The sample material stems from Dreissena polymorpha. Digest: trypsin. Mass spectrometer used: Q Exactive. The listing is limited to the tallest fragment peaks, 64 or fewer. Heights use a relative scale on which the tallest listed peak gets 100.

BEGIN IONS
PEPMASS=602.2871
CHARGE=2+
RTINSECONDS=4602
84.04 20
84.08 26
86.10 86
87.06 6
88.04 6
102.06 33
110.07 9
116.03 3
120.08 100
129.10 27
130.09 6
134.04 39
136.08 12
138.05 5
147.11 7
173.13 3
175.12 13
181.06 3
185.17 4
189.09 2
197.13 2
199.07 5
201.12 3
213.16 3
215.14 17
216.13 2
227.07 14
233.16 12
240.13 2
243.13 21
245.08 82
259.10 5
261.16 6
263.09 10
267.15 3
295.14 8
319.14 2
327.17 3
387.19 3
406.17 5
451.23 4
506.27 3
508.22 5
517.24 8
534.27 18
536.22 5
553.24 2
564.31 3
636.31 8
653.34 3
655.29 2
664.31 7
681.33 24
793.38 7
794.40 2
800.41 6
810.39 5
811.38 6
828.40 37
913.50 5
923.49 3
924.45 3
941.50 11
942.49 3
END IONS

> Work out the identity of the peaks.
134.04  y1+ +D
263.09  y2+ +E
216.13  b2+ +KS
387.19  b4+ +GN
534.27  b5+ +F
681.33  b6+ +F
828.40  b7+ +F
941.50  b8+ +L
116.03  y1-H2O+
245.08  y2-H2O+
517.24  b5-NH3+
664.31  b6-NH3+
810.39  b7-H2O+
811.38  b7-NH3+
923.49  b8-H2O+
924.45  b8-NH3+
506.27  a5+
653.34  a6+
800.41  a7+
913.50  a8+
215.14  LE-CO internal
233.16  FL-CO internal
243.13  LE internal
259.10  SGN internal
261.16  FL internal
267.15  FF-CO internal
295.14  FF internal
319.14  GNF internal
406.17  SGNF internal
84.04  E-H2O immonium
84.08  K-NH3 immonium
86.10  L/I immonium
87.06  N immonium
88.04  D immonium
102.06  E immonium
120.08  F immonium

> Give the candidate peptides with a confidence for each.
KSGNFFFLED (99%)

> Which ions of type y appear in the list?
y1 and y2.

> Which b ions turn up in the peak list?
b2, b4, b5, b6, b7 and b8.